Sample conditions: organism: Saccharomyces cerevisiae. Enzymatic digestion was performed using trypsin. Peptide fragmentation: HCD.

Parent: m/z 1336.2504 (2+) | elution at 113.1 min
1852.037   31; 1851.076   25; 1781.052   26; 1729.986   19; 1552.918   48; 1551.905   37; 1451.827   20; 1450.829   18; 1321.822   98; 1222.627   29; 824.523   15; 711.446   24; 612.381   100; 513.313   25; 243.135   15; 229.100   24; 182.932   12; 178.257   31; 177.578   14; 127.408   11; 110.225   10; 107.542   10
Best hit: SLSSVTFVAEVTEPSLSLLVPILNR (good)
Modified residues: none
Backbone bonds with an ion: 6 of 24
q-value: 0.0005
Residues whose order the peaks leave open: S1-V8, A9-V11, T12-E13, P14-L18, P21-R25
Peak assignments: 612.381: y5+, 711.446: y6+, 824.523: y7+, 1321.822: y12+, 1551.905: y14+, 1851.076: y17+, 1552.918: y14+ isotope